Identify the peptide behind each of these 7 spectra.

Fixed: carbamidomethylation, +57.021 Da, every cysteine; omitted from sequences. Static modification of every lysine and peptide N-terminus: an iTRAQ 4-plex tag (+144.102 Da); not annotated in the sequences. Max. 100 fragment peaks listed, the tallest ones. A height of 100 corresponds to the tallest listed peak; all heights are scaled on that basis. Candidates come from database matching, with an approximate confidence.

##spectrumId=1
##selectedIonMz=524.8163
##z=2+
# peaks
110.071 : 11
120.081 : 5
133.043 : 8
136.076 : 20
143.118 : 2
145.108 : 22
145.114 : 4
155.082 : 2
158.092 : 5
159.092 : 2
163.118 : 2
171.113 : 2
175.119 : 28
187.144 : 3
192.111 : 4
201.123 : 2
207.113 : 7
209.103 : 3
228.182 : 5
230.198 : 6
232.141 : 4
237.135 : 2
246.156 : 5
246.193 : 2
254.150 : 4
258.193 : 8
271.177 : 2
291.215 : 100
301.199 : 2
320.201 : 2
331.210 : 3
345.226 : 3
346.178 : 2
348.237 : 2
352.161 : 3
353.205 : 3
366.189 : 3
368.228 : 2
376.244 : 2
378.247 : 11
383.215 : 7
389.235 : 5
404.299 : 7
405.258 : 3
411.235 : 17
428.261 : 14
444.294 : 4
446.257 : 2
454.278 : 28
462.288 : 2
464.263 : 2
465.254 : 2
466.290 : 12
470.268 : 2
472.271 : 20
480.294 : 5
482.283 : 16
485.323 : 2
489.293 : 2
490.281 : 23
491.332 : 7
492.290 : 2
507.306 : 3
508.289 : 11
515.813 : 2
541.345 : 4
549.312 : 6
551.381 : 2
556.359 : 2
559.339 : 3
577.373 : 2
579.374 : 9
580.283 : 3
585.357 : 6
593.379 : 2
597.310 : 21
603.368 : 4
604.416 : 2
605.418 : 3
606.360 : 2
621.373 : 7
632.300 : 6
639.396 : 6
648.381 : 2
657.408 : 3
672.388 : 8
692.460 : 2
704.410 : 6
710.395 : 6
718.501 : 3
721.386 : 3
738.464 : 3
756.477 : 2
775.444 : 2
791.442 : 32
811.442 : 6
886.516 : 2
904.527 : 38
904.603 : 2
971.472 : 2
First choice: LSYLPGVR [firm, 99%]
Modifications: only the fixed ones; Theoretical neutral mass: 1047.6199 Da; Measured neutral mass: 1047.618 Da
Explained peaks:
imm Y 136.076
tag ion 145.108
y_1-NH3+ 158.092
y_1+ 175.119
a_1+ 230.198
PGV internal 254.150
b_1+ 258.193
y_5++ 271.177
y_3+ 331.210
b_2+ 345.226
y_4-NH3+ 411.235
y_4+ 428.261
a_3+ 480.294
b_3-H2O+ 490.281
b_3+ 508.289
parent-H2O++ 515.813
y_5+ 541.345
a_4+ 593.379
b_4-H2O+ 603.368
b_4+ 621.373
y_6+ 704.410
b_6+ 775.444
y_7+ 791.442

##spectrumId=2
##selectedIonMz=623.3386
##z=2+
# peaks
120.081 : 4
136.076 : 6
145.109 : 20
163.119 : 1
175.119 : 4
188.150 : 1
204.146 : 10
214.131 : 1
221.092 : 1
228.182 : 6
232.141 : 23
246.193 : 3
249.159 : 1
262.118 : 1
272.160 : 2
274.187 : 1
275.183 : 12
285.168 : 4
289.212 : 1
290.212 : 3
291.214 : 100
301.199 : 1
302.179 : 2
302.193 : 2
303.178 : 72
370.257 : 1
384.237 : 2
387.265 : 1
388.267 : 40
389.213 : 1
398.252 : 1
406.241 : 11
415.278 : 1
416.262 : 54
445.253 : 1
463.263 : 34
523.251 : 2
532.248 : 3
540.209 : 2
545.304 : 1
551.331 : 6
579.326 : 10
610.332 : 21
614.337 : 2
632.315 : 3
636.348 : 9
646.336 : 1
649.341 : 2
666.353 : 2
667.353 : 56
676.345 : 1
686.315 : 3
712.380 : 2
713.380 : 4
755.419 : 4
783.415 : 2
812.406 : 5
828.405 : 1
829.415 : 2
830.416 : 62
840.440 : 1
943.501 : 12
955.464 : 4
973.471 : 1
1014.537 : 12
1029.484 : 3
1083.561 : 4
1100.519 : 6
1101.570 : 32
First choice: SAIYGFGDK [firm, 99%]
Modifications: only the fixed ones; Theoretical neutral mass: 1244.6645 Da; Measured neutral mass: 1244.663 Da
Explained peaks:
imm F 120.081
imm Y 136.076
tag ion 145.109
a_1+ 204.146
YG internal 221.092
b_1+ 232.141
GFG internal 262.118
y_1-NH3+ 274.187
a_2+ 275.183
b_2-H2O+ 285.168
y_1+ 291.214
b_2+ 303.178
a_3+ 388.267
y_2-NH3+ 389.213
b_3-H2O+ 398.252
y_2+ 406.241
b_3+ 416.262
y_3-H2O+ 445.253
y_3+ 463.263
a_4+ 551.331
b_4+ 579.326
y_4+ 610.332
parent-H2O++ 614.337
b_5+ 636.348
y_5-H2O+ 649.341
y_5+ 667.353
a_6+ 755.419
b_6+ 783.415
y_6-H2O+ 812.406
y_6+ 830.416
b_7+ 840.440
y_7+ 943.501
b_8+ 955.464
y_8+ 1014.537

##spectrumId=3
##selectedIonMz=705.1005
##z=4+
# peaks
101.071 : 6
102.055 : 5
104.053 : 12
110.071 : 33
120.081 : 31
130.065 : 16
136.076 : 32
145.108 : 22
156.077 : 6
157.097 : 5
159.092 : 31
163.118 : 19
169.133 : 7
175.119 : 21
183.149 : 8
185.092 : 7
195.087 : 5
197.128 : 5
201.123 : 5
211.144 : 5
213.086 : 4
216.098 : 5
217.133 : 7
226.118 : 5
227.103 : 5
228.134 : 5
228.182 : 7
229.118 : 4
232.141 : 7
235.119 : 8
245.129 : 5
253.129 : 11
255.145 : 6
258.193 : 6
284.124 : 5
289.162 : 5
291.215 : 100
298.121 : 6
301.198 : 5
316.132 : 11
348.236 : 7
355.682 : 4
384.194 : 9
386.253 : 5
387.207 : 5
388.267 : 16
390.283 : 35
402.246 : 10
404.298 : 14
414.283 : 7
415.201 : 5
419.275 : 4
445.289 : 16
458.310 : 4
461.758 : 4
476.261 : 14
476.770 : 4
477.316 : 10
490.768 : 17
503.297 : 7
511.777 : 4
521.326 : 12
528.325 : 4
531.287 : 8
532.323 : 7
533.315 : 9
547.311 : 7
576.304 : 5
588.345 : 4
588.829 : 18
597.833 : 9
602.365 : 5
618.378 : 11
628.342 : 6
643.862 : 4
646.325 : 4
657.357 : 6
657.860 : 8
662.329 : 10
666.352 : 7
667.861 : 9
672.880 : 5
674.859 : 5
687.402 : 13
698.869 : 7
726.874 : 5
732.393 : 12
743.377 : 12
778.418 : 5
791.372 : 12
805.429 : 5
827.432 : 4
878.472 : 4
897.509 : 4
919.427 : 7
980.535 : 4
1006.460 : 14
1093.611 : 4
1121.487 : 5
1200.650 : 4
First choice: GVLLSHDNITWTAGAMSQEMEINR [firm, 99%]
Modifications: only the fixed ones; Theoretical neutral mass: 2816.3707 Da; Measured neutral mass: 2816.373 Da
Explained peaks:
imm Q 101.071
imm E 102.055
imm M 104.053
imm H 110.071
tag ion 145.108
imm W 159.092
y_1+ 175.119
y_2+ 289.162
b_2+ 301.198
y_3+ 402.246
b_3+ 414.283
b_8++ 490.768
y_4+ 531.287
b_9++ 547.311
b_10-H2O++ 588.829
b_10++ 597.833
y_5+ 662.329
b_12-H2O++ 732.393
y_6+ 791.372
b_14++ 805.429
y_7+ 919.427
b_8+ 980.535
y_8+ 1006.460
b_9+ 1093.611

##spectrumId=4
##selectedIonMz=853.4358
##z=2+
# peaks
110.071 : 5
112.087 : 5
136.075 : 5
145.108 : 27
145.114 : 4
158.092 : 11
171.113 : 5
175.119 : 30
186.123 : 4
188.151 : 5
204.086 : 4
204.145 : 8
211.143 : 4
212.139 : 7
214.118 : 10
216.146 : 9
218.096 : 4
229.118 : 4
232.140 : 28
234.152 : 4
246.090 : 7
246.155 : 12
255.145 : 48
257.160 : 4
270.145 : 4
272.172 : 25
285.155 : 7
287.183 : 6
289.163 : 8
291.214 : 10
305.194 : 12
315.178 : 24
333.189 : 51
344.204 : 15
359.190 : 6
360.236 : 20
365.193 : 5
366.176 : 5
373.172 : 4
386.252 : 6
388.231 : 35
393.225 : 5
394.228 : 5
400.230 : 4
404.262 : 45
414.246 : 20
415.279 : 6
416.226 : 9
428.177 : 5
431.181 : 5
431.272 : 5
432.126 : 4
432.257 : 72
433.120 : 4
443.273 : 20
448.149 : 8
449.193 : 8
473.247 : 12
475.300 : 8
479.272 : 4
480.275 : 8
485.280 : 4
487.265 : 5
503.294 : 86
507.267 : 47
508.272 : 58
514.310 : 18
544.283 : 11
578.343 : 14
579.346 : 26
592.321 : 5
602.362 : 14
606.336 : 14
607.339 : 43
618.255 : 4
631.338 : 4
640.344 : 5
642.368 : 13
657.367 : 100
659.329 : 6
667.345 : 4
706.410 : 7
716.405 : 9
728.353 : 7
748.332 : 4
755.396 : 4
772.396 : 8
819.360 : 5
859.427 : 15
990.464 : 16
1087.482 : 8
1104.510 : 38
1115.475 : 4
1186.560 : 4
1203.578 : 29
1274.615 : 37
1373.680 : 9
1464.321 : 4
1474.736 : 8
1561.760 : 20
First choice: STVAVNMSDLGSQPR [firm, 99%]
Modifications: only the fixed ones; Theoretical neutral mass: 1704.8587 Da; Measured neutral mass: 1704.857 Da
Explained peaks:
imm R-NH3 112.087
tag ion 145.108
y_1-NH3+ 158.092
VA internal 171.113
y_1+ 175.119
VN-CO internal 186.123
a_1+ 204.145
VN internal 214.118
NM-CO internal 218.096
DL internal 229.118
b_1+ 232.140
NM internal 246.090
y_2-NH3+ 255.145
y_2+ 272.172
AVN internal 285.155
a_2+ 305.194
b_2-H2O+ 315.178
b_2+ 333.189
SDLG internal 373.172
y_3+ 400.230
a_3+ 404.262
b_3-H2O+ 414.246
b_3+ 432.257
NMSD internal 448.149
a_4+ 475.300
b_4-H2O+ 485.280
y_4+ 487.265
b_4+ 503.294
y_5+ 544.283
b_5+ 602.362
y_6-NH3+ 640.344
y_6+ 657.367
b_6+ 716.405
y_7+ 772.396
y_8+ 859.427
y_9+ 990.464
y_10-NH3+ 1087.482
y_10+ 1104.510
y_11-NH3+ 1186.560
y_11+ 1203.578
y_12+ 1274.615
y_13+ 1373.680
y_14+ 1474.736

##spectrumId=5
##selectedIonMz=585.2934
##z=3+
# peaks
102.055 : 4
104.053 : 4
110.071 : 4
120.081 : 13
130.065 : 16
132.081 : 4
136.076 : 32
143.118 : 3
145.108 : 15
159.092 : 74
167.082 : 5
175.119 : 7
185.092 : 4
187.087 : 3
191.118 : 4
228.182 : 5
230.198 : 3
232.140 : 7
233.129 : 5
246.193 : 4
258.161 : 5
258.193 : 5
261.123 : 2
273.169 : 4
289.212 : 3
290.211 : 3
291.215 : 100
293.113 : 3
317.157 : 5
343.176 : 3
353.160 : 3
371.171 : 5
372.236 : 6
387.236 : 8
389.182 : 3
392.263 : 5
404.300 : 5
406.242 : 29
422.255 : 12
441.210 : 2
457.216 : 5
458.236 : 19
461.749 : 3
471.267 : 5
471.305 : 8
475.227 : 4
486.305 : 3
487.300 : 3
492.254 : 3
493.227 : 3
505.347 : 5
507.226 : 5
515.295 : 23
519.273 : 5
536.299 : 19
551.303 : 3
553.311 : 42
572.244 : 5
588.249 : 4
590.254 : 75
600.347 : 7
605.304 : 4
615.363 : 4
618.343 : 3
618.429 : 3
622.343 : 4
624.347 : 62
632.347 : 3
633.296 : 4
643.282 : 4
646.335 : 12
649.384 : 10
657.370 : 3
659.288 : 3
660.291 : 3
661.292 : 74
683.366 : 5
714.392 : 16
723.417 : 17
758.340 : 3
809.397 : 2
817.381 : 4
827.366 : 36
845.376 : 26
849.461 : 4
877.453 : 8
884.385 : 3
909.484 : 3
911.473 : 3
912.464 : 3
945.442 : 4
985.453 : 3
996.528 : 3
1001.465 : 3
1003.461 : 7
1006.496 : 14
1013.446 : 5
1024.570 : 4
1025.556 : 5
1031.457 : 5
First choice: GDGTDAPSWVAFDK [firm, 99%]
Modifications: only the fixed ones; Theoretical neutral mass: 1752.8562 Da; Measured neutral mass: 1752.858 Da
Explained peaks:
imm F 120.081
tag ion 145.108
imm W 159.092
PS-H2O internal 167.082
PS internal 185.092
y_1+ 291.215
b_2+ 317.157
PSW-H2O internal 353.160
PSW internal 371.171
y_2+ 406.242
b_4-H2O+ 457.216
b_4+ 475.227
y_3+ 553.311
b_5-H2O+ 572.244
b_5+ 590.254
y_4+ 624.347
a_6+ 633.296
b_6-H2O+ 643.282
b_6+ 661.292
y_5+ 723.417
b_7+ 758.340
a_8+ 817.381
b_8-H2O+ 827.366
b_8+ 845.376
y_7+ 996.528
a_9+ 1003.461
b_9-H2O+ 1013.446
b_9+ 1031.457

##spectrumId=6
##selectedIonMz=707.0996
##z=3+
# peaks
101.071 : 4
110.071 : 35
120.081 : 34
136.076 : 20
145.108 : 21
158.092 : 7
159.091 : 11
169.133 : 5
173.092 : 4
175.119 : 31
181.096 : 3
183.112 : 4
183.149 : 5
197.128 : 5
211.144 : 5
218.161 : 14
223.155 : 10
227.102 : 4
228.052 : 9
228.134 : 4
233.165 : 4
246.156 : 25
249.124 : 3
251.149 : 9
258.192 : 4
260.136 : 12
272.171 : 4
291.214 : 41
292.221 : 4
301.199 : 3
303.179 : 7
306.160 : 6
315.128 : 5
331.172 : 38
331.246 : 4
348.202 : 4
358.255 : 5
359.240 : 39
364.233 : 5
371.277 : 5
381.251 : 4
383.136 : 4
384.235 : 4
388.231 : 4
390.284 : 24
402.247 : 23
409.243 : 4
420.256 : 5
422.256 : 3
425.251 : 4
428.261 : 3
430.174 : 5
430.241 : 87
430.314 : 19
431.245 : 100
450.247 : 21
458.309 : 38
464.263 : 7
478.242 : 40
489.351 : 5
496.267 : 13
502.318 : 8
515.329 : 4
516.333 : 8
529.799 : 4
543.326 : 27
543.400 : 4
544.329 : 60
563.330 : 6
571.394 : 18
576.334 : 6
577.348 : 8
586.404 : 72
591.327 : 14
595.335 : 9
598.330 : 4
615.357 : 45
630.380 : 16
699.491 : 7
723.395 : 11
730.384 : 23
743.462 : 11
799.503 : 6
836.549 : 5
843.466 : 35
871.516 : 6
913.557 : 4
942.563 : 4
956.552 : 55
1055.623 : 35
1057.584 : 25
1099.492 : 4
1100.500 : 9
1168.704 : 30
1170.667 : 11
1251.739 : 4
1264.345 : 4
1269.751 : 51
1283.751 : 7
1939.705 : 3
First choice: ILMQLQADILHIPVVK [firm, 99%]
Modifications: only the fixed ones; Theoretical neutral mass: 2118.2842 Da; Measured neutral mass: 2118.277 Da
Explained peaks:
imm Q 101.071
imm H 110.071
tag ion 145.108
b_1+ 258.192
y_1+ 291.214
b_2+ 371.277
y_2+ 390.284
y_3+ 489.351
b_3+ 502.318
y_4+ 586.404
b_4+ 630.380
y_5+ 699.491
b_5+ 743.462
y_6+ 836.549
b_6+ 871.516
b_7+ 942.563
b_8+ 1057.584
b_9+ 1170.667
b_10+ 1283.751

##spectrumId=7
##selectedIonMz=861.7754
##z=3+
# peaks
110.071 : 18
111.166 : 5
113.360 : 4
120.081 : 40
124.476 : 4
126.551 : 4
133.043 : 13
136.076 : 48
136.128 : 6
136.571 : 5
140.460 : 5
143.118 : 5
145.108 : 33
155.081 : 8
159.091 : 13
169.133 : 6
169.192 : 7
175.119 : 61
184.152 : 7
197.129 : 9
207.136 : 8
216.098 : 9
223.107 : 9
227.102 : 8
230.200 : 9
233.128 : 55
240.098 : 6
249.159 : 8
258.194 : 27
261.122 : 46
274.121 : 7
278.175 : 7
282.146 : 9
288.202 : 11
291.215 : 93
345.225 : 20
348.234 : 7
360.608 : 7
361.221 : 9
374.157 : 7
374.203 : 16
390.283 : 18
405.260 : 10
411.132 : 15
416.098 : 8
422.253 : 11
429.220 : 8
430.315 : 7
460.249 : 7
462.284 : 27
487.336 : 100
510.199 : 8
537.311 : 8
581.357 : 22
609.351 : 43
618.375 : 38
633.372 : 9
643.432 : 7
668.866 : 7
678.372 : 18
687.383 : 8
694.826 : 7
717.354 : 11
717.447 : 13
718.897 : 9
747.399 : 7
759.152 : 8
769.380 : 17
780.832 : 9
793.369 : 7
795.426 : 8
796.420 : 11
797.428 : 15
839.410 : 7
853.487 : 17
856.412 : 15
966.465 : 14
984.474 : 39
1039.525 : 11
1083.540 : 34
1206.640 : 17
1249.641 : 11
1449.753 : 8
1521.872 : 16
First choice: IFGFCSQVPYICSYVMPVK [firm, 99%]
Modifications: only the fixed ones; Theoretical neutral mass: 2582.2979 Da; Measured neutral mass: 2582.304 Da
Explained peaks:
imm F 120.081
imm C(cam) 133.043
imm Y 136.076
tag ion 145.108
VP-CO internal 169.133
VP internal 197.129
SQ internal 216.098
a_1+ 230.200
PY-CO internal 233.128
b_1+ 258.194
PY internal 261.122
IC internal 274.121
y_1+ 291.215
y_2+ 390.283
b_2+ 405.260
CSY internal 411.132
b_3+ 462.284
y_3+ 487.336
CSYV internal 510.199
a_4+ 581.357
b_4+ 609.351
y_4+ 618.375
y_5+ 717.447
b_5+ 769.380
b_6+ 856.412
b_7-H2O+ 966.465
b_7+ 984.474
b_8+ 1083.540

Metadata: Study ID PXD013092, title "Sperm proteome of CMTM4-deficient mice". The sample derives from Mus musculus. Cleavage enzyme: trypsin. Instrument = Q Exactive.